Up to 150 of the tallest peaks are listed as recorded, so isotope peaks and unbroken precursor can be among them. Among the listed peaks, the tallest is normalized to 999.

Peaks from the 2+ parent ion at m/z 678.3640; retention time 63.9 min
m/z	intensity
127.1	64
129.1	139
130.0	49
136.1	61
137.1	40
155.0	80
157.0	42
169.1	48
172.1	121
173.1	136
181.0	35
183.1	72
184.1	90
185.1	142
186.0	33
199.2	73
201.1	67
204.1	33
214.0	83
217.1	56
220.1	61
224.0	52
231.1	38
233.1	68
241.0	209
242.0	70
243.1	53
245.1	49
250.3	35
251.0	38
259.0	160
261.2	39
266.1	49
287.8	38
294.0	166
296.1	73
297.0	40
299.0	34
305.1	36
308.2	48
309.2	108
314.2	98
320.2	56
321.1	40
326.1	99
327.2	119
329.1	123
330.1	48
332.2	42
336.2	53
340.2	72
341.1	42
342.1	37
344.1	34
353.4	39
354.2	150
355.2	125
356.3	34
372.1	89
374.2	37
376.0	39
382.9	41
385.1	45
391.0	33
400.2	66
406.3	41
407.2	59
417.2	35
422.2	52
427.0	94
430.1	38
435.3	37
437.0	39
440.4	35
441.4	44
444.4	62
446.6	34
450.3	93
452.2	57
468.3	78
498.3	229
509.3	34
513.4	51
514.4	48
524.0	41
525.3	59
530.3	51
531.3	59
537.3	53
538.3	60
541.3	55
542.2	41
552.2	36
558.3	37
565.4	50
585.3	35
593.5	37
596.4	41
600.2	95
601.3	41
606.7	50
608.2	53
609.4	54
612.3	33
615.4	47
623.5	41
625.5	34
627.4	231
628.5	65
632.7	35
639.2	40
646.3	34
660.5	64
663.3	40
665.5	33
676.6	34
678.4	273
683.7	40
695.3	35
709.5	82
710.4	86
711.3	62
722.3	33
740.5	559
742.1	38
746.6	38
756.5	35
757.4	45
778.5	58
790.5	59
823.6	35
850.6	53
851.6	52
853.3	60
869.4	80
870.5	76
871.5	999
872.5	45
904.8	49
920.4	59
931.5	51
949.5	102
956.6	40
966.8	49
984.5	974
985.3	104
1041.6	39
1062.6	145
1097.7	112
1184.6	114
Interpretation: GNSIIMLEALER[Label:13C(6)15N(4)], probability 0.99
Monoisotopic mass: 1354.7154 Da | Mass error: -1.4 ppm | Explained intensity: 37% | Bond coverage: 9 of 11 | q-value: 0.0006 | Measured neutral mass: 1354.713 Da | Residues whose order the peaks leave open: G1-N2, A9-L10
Annotated peaks: 155.0 (b2-NH3), 172.1 (b2), 185.1 (y1), 231.1 (a3), 241.0 (b3-H2O), 259.0 (b3), 314.2 (y2), 354.2 (b4-H2O), 372.1 (b4), 468.3 (b5-NH3), 498.3 (y4), 627.4 (y5), 628.5 (y5 isotope), 740.5 (y6), 871.5 (y7), 872.5 (y7 isotope), 984.5 (y8), 1097.7 (y9), 1184.6 (y10)

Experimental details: Species of origin: Homo sapiens. SILAC-labelled HEK293 Flp-In T-REx cells, siRNA knockdown for 72 h, equal lysate amounts mixed, urea lysis, reduction/alkylation, tryptic in-solution digestion; Vanquish Neo UHPLC coupled to Orbitrap Ascend Tribrid. Conditions of this sample: strain: HEK293 Flp-In T-REx; material: whole cell lysate; medium: SILAC DMEM high glucose with 10% dialyzed FBS; time: 72 h after siRNA transfection; silac mix: TRABD siRNA versus non-targeting siRNA. The digest was prepared with trypsin. Fragment spectra were generated by HCD and measured on Orbitrap Ascend. Expect fragment mass errors of up to 0.5 m/z.